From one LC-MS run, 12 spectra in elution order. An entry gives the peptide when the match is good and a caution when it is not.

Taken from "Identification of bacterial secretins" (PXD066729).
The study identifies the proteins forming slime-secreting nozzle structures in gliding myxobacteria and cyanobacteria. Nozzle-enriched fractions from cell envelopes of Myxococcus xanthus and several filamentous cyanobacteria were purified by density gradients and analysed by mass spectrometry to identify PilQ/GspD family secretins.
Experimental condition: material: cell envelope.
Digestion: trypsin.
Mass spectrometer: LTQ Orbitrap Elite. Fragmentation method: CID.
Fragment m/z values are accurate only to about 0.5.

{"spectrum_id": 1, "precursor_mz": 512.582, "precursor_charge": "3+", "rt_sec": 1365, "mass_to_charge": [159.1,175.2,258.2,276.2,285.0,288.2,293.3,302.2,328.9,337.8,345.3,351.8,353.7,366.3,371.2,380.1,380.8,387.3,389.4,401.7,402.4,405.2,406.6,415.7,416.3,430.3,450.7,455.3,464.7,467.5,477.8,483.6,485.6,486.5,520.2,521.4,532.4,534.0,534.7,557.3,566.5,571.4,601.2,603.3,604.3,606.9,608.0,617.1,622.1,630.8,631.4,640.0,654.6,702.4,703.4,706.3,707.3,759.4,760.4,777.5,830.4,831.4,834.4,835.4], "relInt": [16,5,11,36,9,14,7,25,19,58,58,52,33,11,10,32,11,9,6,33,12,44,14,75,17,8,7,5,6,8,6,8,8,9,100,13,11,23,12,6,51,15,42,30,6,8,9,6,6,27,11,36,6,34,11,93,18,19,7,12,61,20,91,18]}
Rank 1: SGLHHAVGAWDETR (very strong)
Elemental formula: C66H98N22O21
Explained intensity: 70%
Protein match: Lipoprotein (MXAN_2710, Q1D8U6)
Interpreted peaks: y4 = 520.2; y5 = 706.3; y7 = 834.4; b9²⁺ = 415.7; b9 = 830.4; b7²⁺ = 351.8; b11²⁺ = 566.5; y3 = 405.2; y11²⁺ = 640.0; y2 = 276.2; b7 = 702.4; y5²⁺ = 353.7; b8²⁺ = 380.1; b6 = 603.3; b12²⁺ or y11-H2O²⁺ = 630.8; b6²⁺ = 302.2; b9 isotope = 831.4; b8 = 759.4; y5 isotope = 707.3; y7 isotope = 835.4; Imm-W = 159.1; y10²⁺ = 571.4; y4 isotope = 521.4; y6 = 777.5; b5 = 532.4; b7 isotope = 703.4; b3 = 258.2; b8-H2O²⁺ = 371.2; y8²⁺ = 467.5; y6²⁺ = 389.4; b11-H2O²⁺ = 557.3; b6 isotope = 604.3; y12³⁺ = 464.7; y1 = 175.2

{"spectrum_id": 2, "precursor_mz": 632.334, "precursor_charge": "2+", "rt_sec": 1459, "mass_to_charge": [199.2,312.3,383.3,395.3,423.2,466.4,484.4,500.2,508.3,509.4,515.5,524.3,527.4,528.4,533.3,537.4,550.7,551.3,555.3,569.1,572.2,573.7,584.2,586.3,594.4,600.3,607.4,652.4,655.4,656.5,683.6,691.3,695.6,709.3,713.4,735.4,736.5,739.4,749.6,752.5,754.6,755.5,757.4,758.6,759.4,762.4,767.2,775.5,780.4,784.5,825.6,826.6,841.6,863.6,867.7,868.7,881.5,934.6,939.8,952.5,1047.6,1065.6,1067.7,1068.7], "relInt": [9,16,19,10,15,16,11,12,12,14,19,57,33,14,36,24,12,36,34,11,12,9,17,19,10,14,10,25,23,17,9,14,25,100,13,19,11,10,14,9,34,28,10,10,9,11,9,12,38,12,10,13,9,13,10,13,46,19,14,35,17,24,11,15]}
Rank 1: VVIATAGTGAEM[+15.9949]K (very strong)
Elemental formula: C53H94N14O19S
Explained intensity: 46%
Protein match: Lipoprotein (MXAN_2710, Q1D8U6)
Interpreted peaks: y7 = 709.3; y9 = 881.5; y8 = 780.4; y11²⁺ or y5-H2O = 533.3; y5 = 551.3; y10 = 952.5; b6 = 555.3; y6 = 652.4; b8-H2O = 695.6; b6-H2O = 537.4; y11 = 1065.6; b4 = 383.3; b3 = 312.3; b5-H2O = 466.4; y3 = 423.2; y7-H2O = 691.3; b5 = 484.4; y8-H2O = 762.4; b7-H2O = 594.4; b2 = 199.2; b10 = 841.6; b9-H2O = 752.5

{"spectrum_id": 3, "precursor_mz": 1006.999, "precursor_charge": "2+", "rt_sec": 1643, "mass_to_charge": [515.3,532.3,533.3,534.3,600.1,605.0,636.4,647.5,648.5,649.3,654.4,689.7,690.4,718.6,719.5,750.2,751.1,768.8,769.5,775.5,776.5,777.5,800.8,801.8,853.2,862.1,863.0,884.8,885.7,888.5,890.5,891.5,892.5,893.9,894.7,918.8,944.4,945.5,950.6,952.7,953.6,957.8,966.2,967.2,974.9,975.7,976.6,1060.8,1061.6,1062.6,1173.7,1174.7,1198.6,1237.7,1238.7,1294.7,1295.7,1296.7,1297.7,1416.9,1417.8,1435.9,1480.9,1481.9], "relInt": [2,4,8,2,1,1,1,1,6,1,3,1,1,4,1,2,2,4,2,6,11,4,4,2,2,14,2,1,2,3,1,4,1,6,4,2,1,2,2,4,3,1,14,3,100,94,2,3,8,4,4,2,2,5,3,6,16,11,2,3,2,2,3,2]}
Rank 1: ILWTGM[+15.9949]PHGLDKDQTQ[+0.9840]R (weak); or ILWTGM[+15.9949]PHGLDKDQ[+0.9840]TQR (very weak)
Protein match: Lipoprotein (MXAN_2710, Q1D8U6)
Interpreted peaks (top candidate): y11 = 1295.7; y6 = 776.5; y11 isotope = 1296.7; y4 = 533.3; y9 = 1061.6; b11 = 1237.7; b6 = 718.6; y9 isotope = 1062.6; y6 isotope = 777.5; y7 = 891.5; b13 = 1480.9; b11 isotope = 1238.7; y4-H2O = 515.3; y4 isotope = 534.3; y7 isotope = 892.5; b6 isotope = 719.5

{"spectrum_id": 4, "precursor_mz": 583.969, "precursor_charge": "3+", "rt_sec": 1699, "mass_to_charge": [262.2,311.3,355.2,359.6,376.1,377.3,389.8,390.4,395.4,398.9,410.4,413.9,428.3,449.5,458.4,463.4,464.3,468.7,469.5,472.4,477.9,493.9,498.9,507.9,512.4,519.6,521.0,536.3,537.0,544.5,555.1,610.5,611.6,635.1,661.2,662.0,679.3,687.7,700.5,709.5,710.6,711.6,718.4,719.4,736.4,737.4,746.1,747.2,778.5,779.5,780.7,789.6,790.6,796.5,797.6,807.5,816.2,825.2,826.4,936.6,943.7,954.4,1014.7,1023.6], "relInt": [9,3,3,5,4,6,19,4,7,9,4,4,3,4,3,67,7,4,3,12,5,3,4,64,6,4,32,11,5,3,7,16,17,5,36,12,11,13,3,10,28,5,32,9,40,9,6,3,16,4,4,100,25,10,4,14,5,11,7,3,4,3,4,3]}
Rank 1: RAVSPVVSFAGTN[+0.9840]SNSR (moderate); or RAVSPVVSFAGTNSN[+0.9840]SR (very weak)
Protein match: Lipoprotein (MXAN_2710, Q1D8U6)
Interpreted peaks (top candidate): y4 = 463.4; b10²⁺ = 507.9; y7 = 736.4; y7-H2O = 718.4; y10²⁺ = 521.0; b8-H2O²⁺ = 389.8; b8-H2O = 778.5; b6 = 610.5; y8 = 807.5; b9²⁺ = 472.4; y6 = 679.3; b11²⁺ = 536.3; b7 = 709.5; b8 = 796.5; y2 = 262.2; y7 isotope = 737.4; b8²⁺ = 398.9; y4 isotope = 464.3; y9²⁺ = 477.9; b8-H2O isotope = 779.5; b9 = 943.7; b10 = 1014.7; b7²⁺ = 355.2

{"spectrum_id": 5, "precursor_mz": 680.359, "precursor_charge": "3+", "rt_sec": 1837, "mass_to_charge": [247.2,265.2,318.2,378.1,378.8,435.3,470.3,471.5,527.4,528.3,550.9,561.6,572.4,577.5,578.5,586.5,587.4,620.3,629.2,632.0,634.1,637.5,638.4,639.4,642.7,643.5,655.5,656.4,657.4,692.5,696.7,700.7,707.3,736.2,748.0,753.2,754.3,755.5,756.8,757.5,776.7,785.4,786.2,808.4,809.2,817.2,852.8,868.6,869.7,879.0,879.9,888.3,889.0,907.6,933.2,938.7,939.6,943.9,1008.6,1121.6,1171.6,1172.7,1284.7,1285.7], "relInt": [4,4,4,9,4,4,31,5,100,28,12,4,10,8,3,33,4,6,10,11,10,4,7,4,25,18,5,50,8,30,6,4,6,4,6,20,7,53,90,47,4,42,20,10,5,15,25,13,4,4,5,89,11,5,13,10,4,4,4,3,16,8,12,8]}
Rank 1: YTAAQLEGHEAIVQ[+0.9840]GPVVR (very strong)
Elemental formula: C90H143N25O29
Explained intensity: 77%
Protein match: Lipoprotein (MXAN_2710, Q1D8U6)
Interpreted peaks: y5 = 527.4; b14²⁺ = 756.8; y17²⁺ = 888.3; y7 = 755.5; y6 = 656.4; b15²⁺ = 785.4; b11²⁺ = 586.5; y4 = 470.3; b13²⁺ = 692.5; y5 isotope = 528.3; b12²⁺ = 642.7; y16²⁺ = 852.8; y14²⁺ = 753.2; b11 = 1171.6; y15²⁺ = 817.2; y8 = 868.6; b18²⁺ = 933.2; b12 = 1284.7; b10²⁺ = 550.9; y12²⁺ = 632.0; y18²⁺ = 938.7; b12-H2O²⁺ = 634.1; b12 isotope = 1285.7; b11 isotope = 1172.7; y6 isotope = 657.4; y6-H2O = 638.4; y13²⁺ = 696.7; b14-H2O²⁺ = 748.0; y4 isotope = 471.5; b2 = 265.2; y17-H2O²⁺ = 879.0; b2-H2O = 247.2; b3-H2O = 318.2; y8 isotope = 869.7

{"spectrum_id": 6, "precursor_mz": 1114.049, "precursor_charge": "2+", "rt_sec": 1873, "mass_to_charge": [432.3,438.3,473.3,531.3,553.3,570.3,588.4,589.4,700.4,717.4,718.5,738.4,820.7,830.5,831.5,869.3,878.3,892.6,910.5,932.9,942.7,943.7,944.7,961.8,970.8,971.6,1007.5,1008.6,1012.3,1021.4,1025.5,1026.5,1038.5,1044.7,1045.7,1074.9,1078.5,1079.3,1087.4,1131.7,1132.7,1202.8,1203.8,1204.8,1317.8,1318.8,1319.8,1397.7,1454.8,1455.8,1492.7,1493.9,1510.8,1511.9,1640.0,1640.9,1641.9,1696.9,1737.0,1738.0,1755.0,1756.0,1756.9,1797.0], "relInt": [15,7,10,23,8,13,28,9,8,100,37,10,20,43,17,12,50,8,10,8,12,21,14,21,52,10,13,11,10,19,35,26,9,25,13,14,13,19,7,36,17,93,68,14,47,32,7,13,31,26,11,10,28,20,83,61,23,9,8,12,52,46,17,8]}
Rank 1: WTGKN[+0.9840]GQHDASTLIWVQER (very strong)
Elemental formula: C98H147N29O31
Explained intensity: 87%
Protein match: Lipoprotein (MXAN_2710, Q1D8U6)
Interpreted peaks: y5 = 717.4; y10 = 1202.8; y14 = 1640.0; y10 isotope = 1203.8; y14 isotope = 1640.9; y17²⁺ = 970.8; y15 = 1755.0; y15²⁺ = 878.3; y11 = 1317.8; y15 isotope = 1756.0; y6 = 830.5; y5 isotope = 718.5; y9 = 1131.7; b9 = 1025.5; y11 isotope = 1318.8; y12 = 1454.8; b14 = 1510.8; b5 = 588.4; b9 isotope = 1026.5; y12 isotope = 1455.8; y8 = 1044.7; y4 = 531.3; y7 = 943.7; b14 isotope = 1511.9; y14²⁺ = 820.7; y18²⁺ = 1021.4; y9 isotope = 1132.7; y6 isotope = 831.5; y3 = 432.3; y7 isotope = 944.7; b13 = 1397.7; b9-H2O = 1007.5; b5-H2O = 570.3; b10-H2O = 1078.5; y8 isotope = 1045.7; y15-NH3 = 1738.0; b9-H2O isotope = 1008.6; b14-H2O = 1492.7; b14-H2O isotope = 1493.9; b8 = 910.5; b4 = 473.3; b5 isotope = 589.4; b15 = 1696.9; y5-NH3 = 700.4; y15-H2O = 1737.0; y16-H2O²⁺ = 932.9; b8-H2O = 892.6

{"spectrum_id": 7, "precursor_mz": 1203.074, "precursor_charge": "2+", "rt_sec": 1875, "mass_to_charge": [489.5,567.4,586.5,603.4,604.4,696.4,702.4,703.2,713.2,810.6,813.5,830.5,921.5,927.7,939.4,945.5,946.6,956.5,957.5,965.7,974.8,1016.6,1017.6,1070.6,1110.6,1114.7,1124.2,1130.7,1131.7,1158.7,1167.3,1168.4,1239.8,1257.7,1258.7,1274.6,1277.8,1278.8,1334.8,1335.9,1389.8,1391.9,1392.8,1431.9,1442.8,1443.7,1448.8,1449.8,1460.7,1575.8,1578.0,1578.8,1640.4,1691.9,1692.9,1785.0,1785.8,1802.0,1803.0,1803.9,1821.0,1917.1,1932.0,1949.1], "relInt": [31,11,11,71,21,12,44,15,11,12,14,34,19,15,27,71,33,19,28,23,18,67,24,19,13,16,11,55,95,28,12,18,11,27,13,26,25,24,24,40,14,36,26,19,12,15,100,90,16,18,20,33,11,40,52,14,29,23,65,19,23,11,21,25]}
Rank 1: SANALQQNEGGGFN[+0.9840]ADQVNIQTK (moderate); or SANALQQN[+0.9840]EGGGFNADQVNIQTK (very weak)
Protein match: Alginate export domain-containing protein (MXAN_0219, Q1DFS2)
Interpreted peaks (top candidate): y10 = 1131.7; y14 = 1449.8; y8 = 945.5; y5 = 603.4; y9 = 1016.6; b18 = 1803.0; y16 = 1692.9; y6 = 702.4; y12 = 1335.9; y7 = 830.5; y15 = 1578.8; y8 isotope = 946.6; y4 = 489.5; b18-NH3 = 1785.8; b13-NH3 = 1257.7; b9-NH3 = 939.4; b13 = 1274.6; y13 = 1392.8; y18 = 1949.1; y11 = 1278.8; y9 isotope = 1017.6; y17 = 1821.0; y5 isotope = 604.4; y18-NH3 = 1932.0; y14-H2O = 1431.9; b9 = 956.5; b11 = 1070.6; b16 = 1575.8; b15 = 1460.7; b15-NH3 = 1443.7; b18-H2O = 1785.0; y7-NH3 = 813.5; b12-NH3 = 1110.6; b13-NH3 isotope = 1258.7; b15-H2O = 1442.8; b7-NH3 = 696.4; b8-NH3 = 810.6; y5-NH3 = 586.5; y21²⁺ = 1124.2; b6-H2O = 567.4

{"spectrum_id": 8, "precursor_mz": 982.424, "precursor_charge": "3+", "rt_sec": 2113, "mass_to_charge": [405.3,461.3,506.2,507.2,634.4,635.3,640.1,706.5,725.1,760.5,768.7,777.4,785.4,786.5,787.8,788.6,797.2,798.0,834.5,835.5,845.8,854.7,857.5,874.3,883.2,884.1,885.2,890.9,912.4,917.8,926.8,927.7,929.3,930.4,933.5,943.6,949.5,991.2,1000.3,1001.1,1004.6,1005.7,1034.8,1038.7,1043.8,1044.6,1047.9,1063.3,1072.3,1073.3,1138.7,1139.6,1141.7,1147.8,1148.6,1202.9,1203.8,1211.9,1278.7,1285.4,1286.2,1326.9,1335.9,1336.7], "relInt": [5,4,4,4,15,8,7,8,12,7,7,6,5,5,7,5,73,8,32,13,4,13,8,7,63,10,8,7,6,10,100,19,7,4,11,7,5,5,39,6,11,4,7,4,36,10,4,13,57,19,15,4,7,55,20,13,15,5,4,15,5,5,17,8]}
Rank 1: QFTFQC[+47.9847]GSFSGDGSGLHHAVGAWDETR (strong)
Elemental formula: C126H177N37O44S
Explained intensity: 71%
Protein match: Lipoprotein (MXAN_2710, Q1D8U6)
Interpreted peaks: y18²⁺ = 926.8; y15²⁺ = 797.2; y17²⁺ = 883.2; y21²⁺ = 1072.3; y22²⁺ = 1147.8; y19²⁺ = 1000.3; y20²⁺ = 1043.8; y7 = 834.5; y25²⁺ or b25²⁺ = 1335.9; b5-H2O = 634.4; y24²⁺ = 1285.4; y22-H2O²⁺ = 1138.7; y7 isotope = 835.5; y16²⁺ = 854.7; y21-H2O²⁺ = 1063.3; y13²⁺ = 725.1; y9 = 1004.6; y8 = 933.5; y5 = 706.5; y24³⁺ = 857.5; y11²⁺ = 640.1; y10 = 1141.7; y14²⁺ = 768.7; y6 = 777.4; y23²⁺ = 1211.9; b6-H2O = 785.4; y3 = 405.3; y9 isotope = 1005.7; b4-H2O = 506.2; y11 = 1278.7

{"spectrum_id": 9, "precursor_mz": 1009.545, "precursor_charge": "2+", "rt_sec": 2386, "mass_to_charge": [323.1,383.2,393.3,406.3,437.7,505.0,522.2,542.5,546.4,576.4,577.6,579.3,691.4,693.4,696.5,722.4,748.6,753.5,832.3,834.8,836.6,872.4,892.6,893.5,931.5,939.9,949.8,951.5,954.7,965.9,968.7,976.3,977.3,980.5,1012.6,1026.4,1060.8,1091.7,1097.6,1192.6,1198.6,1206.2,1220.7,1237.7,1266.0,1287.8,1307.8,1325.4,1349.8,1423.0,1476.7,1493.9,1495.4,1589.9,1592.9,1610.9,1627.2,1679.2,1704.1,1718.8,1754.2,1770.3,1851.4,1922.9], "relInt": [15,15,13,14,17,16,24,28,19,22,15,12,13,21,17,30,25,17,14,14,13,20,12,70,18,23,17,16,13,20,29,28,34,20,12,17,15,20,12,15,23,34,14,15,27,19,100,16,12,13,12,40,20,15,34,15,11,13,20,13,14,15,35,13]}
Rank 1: IGPSAVSVTDVVGNAEVLYK (very strong)
Elemental formula: C90H148N22O30
Explained intensity: 31%
Protein match: Lipoprotein (MXAN_2710, Q1D8U6)
Interpreted peaks: y12 = 1307.8; y8 = 893.5; y14 = 1493.9; y15 = 1592.9; y6 = 722.4; y4 = 522.2; b8-H2O = 693.4; y10 = 1091.7; y10²⁺ = 546.4; b11 = 1026.4; y3-NH3 = 406.3; y7 = 836.6; b15-H2O = 1349.8

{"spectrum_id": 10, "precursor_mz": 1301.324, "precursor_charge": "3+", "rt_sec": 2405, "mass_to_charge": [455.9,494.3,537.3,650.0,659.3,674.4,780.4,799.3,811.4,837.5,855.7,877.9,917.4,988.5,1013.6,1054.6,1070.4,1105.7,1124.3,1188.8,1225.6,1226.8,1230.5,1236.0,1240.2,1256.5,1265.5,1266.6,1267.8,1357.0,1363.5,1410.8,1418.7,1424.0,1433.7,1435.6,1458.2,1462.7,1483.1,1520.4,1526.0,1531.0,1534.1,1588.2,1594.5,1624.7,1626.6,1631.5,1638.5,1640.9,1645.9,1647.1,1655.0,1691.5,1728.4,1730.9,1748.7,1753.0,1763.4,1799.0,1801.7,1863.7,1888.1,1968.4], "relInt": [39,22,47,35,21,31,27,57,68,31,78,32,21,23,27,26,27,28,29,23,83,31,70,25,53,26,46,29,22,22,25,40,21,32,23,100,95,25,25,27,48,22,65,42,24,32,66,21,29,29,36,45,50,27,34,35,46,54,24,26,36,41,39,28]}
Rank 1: VLHVGSGSLGAQNIQALLLM[+15.9949]QTQDGQPDTTFAPEGYK at M+1 (strong)
Elemental formula: C170H270N46O57S
Explained intensity: 25%
Protein match: Conserved domain protein (MXAN_5024, Q1D2E4)
Interpreted peaks: y11 = 1225.6; y35³⁺ = 1230.5; y7 = 811.4; y30²⁺ = 1626.6; y31²⁺ or b32²⁺ = 1655.0; y14 or y28²⁺ = 1526.0; y13 = 1410.8; b17 = 1645.9; y16²⁺ = 877.9; y9 = 1013.6; y26²⁺ = 1462.7; a15 = 1433.7; b23²⁺ = 1188.8

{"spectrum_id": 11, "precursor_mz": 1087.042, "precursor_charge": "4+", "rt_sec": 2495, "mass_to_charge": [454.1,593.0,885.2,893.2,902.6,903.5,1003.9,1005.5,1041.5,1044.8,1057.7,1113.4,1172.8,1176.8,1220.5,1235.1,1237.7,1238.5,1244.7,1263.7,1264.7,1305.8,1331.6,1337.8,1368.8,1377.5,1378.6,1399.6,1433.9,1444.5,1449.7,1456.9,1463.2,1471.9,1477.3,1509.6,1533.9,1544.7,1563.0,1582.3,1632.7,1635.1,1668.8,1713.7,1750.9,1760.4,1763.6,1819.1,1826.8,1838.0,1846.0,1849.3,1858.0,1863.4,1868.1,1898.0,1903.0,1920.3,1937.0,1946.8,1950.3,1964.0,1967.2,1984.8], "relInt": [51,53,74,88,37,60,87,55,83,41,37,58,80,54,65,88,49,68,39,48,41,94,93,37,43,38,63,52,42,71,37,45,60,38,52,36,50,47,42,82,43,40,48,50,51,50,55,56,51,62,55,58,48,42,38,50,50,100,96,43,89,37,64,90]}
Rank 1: unidentified

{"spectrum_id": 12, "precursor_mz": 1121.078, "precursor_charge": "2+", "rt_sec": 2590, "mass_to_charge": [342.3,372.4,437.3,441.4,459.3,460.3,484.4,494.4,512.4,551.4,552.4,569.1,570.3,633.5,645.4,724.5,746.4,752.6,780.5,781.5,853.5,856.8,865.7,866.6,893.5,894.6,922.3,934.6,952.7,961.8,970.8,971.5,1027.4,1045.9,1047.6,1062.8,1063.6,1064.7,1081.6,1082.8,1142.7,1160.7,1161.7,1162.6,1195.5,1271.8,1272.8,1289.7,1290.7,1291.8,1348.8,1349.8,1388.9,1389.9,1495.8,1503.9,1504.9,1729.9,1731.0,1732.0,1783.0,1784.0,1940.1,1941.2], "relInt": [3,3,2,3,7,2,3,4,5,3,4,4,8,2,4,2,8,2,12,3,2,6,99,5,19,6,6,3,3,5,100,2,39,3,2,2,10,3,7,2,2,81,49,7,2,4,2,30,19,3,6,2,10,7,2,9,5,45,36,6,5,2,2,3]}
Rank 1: TSLPLPQ[+0.9840]DVEPGIFTWSPQK (strong)
Elemental formula: C104H157N23O32
Explained intensity: 87%
Protein match: Lipoprotein (MXAN_2710, Q1D8U6)
Interpreted peaks: y17²⁺ = 970.8; y15²⁺ = 865.7; y10 = 1160.7; y10 isotope = 1161.7; y15 = 1729.9; y18²⁺ = 1027.4; y15 isotope = 1731.0; y11 = 1289.7; y7 = 893.5; y11 isotope = 1290.7; y12 = 1388.9; y9 = 1063.6; y13 = 1503.9; y6 = 746.4; y4 = 459.3; b10 = 1081.6; y12 isotope = 1389.9; b13 = 1348.8; y7 isotope = 894.6; y13 isotope = 1504.9; b16 = 1783.0; b5 = 512.4; y11-H2O = 1271.8; b5-H2O = 494.4; y5 = 645.4; b9 = 952.7; y3 = 372.4; b9-H2O = 934.6; y4-H2O = 441.4; a5 = 484.4; b10 isotope = 1082.8; y10-H2O = 1142.7; y13²⁺ = 752.6; y4 isotope = 460.3; b14 = 1495.8; y17 = 1940.1; b16 isotope = 1784.0; b8 = 853.5; b13 isotope = 1349.8